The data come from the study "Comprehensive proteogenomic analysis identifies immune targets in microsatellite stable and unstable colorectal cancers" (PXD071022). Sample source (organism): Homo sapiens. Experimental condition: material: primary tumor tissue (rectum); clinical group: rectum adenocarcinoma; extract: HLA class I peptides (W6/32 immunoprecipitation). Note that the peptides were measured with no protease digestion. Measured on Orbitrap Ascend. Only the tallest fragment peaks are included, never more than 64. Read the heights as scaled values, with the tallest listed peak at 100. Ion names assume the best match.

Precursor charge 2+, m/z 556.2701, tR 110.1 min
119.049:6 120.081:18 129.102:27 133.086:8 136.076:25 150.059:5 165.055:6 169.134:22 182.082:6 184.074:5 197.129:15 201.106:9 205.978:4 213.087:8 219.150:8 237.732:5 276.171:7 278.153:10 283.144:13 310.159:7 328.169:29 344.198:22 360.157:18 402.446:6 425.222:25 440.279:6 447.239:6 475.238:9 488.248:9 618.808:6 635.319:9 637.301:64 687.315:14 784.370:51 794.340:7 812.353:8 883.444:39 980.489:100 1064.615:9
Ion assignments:
immonium F 120.081
y1 150.059
PV-28 internal 169.134
PV internal 197.129
a2 201.106
PD internal 213.087
FK internal 276.171
y2 278.153
b3-18 310.159
b3 328.169
PVF internal 344.198
FPD internal 360.157
y3 425.222
b4 475.238
PDFK internal 488.248
y5 637.301
b6 687.315
y6 784.370
y7 883.444
y8 980.489
Best hit: MPVFPDFKM - 0.99
PTMs: none | Molecular formula: C53H78N10O12S2 | Calculated monoisotopic mass: 1110.5242 Da | Precursor mass error: +1.3 ppm | Explained intensity: 74% | Bonds covered: 7 of 8 | From protein: RNA polymerase II-associated factor 1 homolog (PAF1, Q8N7H5) | Species: Homo sapiens | Observed mass: 1110.526 Da